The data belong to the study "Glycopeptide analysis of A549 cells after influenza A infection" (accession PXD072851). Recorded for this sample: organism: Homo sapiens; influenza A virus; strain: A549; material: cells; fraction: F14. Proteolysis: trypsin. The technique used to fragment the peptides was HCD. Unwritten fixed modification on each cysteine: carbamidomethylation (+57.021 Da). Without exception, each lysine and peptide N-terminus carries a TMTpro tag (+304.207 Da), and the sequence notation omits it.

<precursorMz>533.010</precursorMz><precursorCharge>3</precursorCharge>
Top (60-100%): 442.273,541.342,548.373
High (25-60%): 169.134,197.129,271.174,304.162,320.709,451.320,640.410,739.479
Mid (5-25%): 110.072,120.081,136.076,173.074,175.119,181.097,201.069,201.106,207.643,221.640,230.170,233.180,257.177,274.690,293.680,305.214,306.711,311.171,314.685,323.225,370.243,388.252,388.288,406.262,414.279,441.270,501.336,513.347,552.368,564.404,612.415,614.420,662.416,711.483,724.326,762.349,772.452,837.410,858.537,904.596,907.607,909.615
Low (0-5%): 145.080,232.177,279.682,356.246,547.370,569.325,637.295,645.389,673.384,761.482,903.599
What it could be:
  HVVVPVNPK (99%)
Elemental formula: C62[13C]14H127N15[15N]4O17
Bonds covered: 8 of 8
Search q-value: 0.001
Precursor neutral mass: 1596.008 Da
Peptide ends: one end was not made by the enzyme
Residues the ladder does not order: none
Explained peaks: 451.320 = y1 | 548.373 = y2 | 274.690 = y2²⁺ | 662.416 = y3 | 761.482 = y4 | 858.537 = y5 | 442.273 = b1 | 221.640 = b1²⁺ | 541.342 = b2 | 271.174 = b2²⁺ | 640.410 = b3 | 320.709 = b3²⁺ | 739.479 = b4 | 370.243 = b4²⁺ | 645.389 = y3-NH3 | 414.279 = a1 | 513.347 = a2 | 612.415 = a3 | 711.483 = a4 | 169.134 = int VP-CO | 197.129 = int VP | 311.171 = int PVN | 110.072 = H immonium | 305.214 = whole tag